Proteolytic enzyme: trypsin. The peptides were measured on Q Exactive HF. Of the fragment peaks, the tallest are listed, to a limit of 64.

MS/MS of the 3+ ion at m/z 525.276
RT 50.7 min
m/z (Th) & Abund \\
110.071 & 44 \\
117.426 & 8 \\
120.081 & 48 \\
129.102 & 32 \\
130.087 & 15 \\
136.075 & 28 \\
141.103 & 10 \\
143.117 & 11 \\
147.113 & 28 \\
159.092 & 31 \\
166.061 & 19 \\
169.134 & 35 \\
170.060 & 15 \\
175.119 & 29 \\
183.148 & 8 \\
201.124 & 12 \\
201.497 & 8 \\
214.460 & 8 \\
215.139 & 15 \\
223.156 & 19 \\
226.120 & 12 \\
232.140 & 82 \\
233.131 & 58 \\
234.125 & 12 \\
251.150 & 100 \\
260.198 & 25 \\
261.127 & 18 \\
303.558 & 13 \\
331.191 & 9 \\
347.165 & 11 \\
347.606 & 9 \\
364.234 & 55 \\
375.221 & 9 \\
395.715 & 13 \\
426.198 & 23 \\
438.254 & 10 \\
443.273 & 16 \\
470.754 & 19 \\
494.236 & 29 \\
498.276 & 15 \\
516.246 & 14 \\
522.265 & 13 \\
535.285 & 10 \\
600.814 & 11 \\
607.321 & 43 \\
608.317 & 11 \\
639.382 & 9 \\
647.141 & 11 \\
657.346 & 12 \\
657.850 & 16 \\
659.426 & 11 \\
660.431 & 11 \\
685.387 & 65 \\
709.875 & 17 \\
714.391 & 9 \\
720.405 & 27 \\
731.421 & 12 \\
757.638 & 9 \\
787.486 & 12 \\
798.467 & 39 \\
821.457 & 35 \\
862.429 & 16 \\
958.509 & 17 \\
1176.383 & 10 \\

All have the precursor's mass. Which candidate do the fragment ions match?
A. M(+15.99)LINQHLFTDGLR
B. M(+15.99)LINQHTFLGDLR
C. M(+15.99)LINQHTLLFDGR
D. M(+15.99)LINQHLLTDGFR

C, sequence M(+15.99)LINQHTLLFDGR.

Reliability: firm
Peak identities:
ion	m/z
y1	175.119
y2	232.140
y3	347.165
y4	494.236
y5	607.321
y6	720.405
y7	821.457
y8	958.509
y10(2+)	600.814
y11(2+)	657.346
b2	261.127
y8-18(2+)	470.754
a2	233.131
imm. H	110.071
imm. F	120.081
y11(2+) M+1	657.850